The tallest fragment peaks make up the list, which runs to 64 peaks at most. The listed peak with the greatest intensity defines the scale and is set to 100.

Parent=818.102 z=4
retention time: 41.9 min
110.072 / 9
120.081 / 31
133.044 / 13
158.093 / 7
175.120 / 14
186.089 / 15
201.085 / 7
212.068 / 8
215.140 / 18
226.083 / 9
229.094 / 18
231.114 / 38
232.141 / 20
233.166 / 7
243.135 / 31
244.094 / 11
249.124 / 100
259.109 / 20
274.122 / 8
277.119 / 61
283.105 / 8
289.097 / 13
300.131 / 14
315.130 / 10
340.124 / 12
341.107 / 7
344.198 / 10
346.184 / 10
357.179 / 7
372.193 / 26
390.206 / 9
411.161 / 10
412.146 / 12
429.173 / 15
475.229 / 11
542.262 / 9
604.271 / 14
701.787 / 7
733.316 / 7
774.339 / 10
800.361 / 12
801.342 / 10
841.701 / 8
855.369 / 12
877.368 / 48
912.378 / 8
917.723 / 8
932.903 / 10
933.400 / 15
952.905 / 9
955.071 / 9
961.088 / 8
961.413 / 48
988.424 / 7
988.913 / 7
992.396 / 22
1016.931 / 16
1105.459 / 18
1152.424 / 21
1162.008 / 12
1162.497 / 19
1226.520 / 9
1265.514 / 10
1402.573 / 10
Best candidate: EFLENNAELC(cam)QPDH(cam)IHIC(cam)DGSEEENGR (medium, 70%); or anything else (very low, 30%)
Observed mass: 3268.379 Da
Peak annotations: 175.12 (y1 +R) | 232.14 (y2 +G) | 346.18 (y3 +N) | 475.23 (y4 +E) | 604.27 (y5 +E) | 733.32 (y6 +E) | 877.37 (y8 +GS) | 992.40 (y9 +D) | 1152.42 (y10 +C(cam)) | 1265.51 (y11 +I) | 1402.57 (y12 +H) | 701.79 (y12²⁺) | 855.37 (y14²⁺ +H(cam)I) | 961.41 (y16²⁺ +PD) | 1105.46 (y18²⁺ +C(cam)Q) | 1162.01 (y19²⁺ +L) | 1226.52 (y20²⁺ +E) | 841.70 (y21³⁺ +A) | 917.72 (y23³⁺ +NN) | 277.12 (b2 +EF) | 390.21 (b3 +L) | 158.09 (y1-NH3) | 952.91 (y16-NH3²⁺) | 1016.93 (y17-NH3²⁺) | 259.11 (b2-H2O) | 372.19 (b3-H2O) | 800.36 (b7-H2O) | 801.34 (b7-NH3) | 249.12 (a2) | 186.09 (internal-NA) | 215.14 (internal-LE-CO) | 226.08 (internal-EN-H2O) | 229.09 (internal-NN) | 243.14 (internal-LE) | 244.09 (internal-EN) | 274.12 (internal-LC(cam)) | 289.10 (internal-C(cam)Q) | 300.13 (internal-NNA) | 315.13 (internal-NAE) | 357.18 (internal-LEN) | 429.17 (internal-ENNA) | 110.07 (immonium H) | 120.08 (immonium F) | 133.04 (immonium C(cam))

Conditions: The material is from Homo sapiens. The sample was digested using trypsin. Fragmentation by HCD; spectra measured on Q Exactive.